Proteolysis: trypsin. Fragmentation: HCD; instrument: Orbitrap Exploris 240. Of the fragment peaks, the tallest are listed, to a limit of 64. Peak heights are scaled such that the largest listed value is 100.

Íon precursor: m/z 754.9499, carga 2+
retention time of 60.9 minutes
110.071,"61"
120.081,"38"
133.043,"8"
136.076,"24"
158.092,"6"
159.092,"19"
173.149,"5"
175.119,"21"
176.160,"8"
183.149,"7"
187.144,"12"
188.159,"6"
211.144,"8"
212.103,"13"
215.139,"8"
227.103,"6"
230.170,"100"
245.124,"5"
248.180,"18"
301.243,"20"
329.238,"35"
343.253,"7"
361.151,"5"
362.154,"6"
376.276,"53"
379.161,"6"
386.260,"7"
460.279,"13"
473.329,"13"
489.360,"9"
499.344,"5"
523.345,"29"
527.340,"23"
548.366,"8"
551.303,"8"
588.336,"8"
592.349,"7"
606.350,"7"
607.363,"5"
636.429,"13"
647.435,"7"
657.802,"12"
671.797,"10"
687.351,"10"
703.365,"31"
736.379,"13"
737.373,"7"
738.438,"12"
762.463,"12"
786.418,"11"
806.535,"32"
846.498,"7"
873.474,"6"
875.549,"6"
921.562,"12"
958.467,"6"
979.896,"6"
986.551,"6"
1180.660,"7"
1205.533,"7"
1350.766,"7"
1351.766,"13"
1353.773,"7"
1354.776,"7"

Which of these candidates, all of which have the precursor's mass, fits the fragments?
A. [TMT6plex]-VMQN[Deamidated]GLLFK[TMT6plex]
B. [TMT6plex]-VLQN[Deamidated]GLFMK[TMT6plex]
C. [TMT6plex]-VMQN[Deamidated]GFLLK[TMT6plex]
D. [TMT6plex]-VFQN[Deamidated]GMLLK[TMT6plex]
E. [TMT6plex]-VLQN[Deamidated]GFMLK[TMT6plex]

A, sequence [TMT6plex]-VMQN[Deamidated]GLLFK[TMT6plex]. Count the b and y ions that match: 12 for A, 3 for B, 9 for C, 4 for D and 4 for E.

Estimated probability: 0.99
Annotation: {"230.17": "whole tag", "376.28": "y1", "120.08": "Imm-F", "329.24": "b1", "806.54": "y5", "703.37": "b4", "523.35": "y2", "301.24": "a1", "636.43": "y3", "460.28": "b2", "921.56": "y6", "588.34": "b3", "1180.66": "y8", "873.47": "b6", "986.55": "b7"}